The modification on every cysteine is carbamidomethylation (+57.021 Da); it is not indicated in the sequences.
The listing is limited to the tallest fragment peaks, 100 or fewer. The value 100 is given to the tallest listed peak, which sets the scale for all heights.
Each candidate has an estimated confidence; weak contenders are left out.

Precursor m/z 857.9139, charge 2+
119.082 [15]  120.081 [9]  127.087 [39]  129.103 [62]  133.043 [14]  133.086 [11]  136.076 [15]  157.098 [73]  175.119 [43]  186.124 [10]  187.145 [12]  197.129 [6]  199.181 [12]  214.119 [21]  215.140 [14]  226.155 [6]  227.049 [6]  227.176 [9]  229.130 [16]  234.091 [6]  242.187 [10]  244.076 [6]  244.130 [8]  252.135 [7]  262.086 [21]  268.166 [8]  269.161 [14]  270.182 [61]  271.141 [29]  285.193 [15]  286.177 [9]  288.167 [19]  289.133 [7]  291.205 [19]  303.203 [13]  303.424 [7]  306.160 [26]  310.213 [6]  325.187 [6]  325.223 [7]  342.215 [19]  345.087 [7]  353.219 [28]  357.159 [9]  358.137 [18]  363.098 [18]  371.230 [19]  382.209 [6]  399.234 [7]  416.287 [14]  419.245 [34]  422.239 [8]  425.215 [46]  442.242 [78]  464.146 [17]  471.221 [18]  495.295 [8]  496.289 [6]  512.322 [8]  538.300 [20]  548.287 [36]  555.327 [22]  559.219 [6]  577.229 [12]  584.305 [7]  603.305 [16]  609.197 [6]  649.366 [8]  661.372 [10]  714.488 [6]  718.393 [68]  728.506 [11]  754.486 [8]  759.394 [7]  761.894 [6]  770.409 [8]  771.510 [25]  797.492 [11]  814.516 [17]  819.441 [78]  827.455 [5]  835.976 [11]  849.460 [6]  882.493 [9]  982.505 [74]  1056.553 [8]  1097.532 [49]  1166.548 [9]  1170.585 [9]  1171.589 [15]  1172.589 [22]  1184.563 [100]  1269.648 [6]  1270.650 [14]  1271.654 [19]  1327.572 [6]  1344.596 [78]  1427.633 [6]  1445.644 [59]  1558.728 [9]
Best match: [Carbamyl]-LLTCSDYTGLEIMR
Certainty: 90%
Alternative assignments: n/a
Mods: carbamylation on the N-terminus
Formula: C72H119N19O25S2
Calculated monoisotopic mass: 1713.8066 Da
Error: +3.9 ppm
Cleavages seen: 13 of 13
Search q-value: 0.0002
Source protein: Succinate dehydrogenase/fumarate reductase, flavoprotein subunit or L-aspartate oxidase (sdhA or nadB, A0A0S4KN65)
Species: Candidatus Nitrospira
Observed mass: 1713.813 Da
Stretches of unproven order: none
Interpreted peaks: a_1 129.103, immonium C(cam) 133.043, immonium Y 136.076, b_1 157.098, y_1 175.119, LT-CO internal 187.145, LT-H2O internal 197.129, LT internal 215.140, TC-CO internal 234.091, a_2 242.187, TC-H2O internal 244.076, TC internal 262.086, b_2 270.182, y_2-NH3 289.133, y_2 306.160, CSD-H2O internal 345.087, b_3-H2O 353.219, CSD internal 363.098, b_3 371.230, y_3 419.245, TCSD internal 464.146, y_4 548.287, y_5 661.372, y_6 718.393, y_7 819.441, y_8 982.505, y_9 1097.532, y_10-H2O 1166.548, y_10 1184.563, y_11-NH3 1327.572, y_11 1344.596, y_12-H2O 1427.633, y_12 1445.644, y_13 1558.728

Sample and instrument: Organism: Candidatus Nitrospira inopinata. The protease used was trypsin. Data were collected with HCD fragmentation on Q Exactive HF.